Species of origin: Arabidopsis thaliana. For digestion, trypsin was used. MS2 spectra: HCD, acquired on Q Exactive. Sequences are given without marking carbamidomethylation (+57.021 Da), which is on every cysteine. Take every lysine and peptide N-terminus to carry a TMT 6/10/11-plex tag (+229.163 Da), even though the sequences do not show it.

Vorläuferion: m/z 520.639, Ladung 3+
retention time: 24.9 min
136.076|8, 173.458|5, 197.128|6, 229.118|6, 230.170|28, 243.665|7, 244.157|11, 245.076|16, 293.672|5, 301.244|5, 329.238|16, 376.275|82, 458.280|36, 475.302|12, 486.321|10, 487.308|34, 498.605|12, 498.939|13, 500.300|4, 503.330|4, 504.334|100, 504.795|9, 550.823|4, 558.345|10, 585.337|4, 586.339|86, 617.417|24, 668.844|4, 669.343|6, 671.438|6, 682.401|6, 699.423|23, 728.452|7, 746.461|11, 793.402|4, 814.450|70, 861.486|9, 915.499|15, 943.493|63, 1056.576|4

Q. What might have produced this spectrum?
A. VEQLDELQK - 99%

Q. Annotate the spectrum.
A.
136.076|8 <?>, 173.458|5 <?>, 197.128|6 <?>, 229.118|6 <int. LD>, 230.170|28 <cleaved tag>, 243.665|7 <?>, 244.157|11 <y2-NH3++>, 245.076|16 <int. DE>, 293.672|5 <?>, 301.244|5 <a1>, 329.238|16 <b1>, 376.275|82 <y1>, 458.280|36 <b2>, 475.302|12 <?>, 486.321|10 <y2-H2O>, 487.308|34 <y2-NH3>, 498.605|12 <?>, 498.939|13 <?>, 500.300|4 <?>, 503.330|4 <?>, 504.334|100 <y2>, 504.795|9 <?>, 550.823|4 <?>, 558.345|10 <a3>, 585.337|4 <?>, 586.339|86 <b3>, 617.417|24 <y3>, 668.844|4 <?>, 669.343|6 <?>, 671.438|6 <?>, 682.401|6 <b4-NH3>, 699.423|23 <b4>, 728.452|7 <y4-H2O>, 746.461|11 <y4>, 793.402|4 <?>, 814.450|70 <b5>, 861.486|9 <y5>, 915.499|15 <a6>, 943.493|63 <b6>, 1056.576|4 <b7>

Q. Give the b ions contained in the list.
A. b1, b2, b3, b4, b5, b6 and b7.

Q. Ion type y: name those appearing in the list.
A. y1, y2, y3, y4 and y5.

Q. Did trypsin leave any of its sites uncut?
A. Missed sites: 0.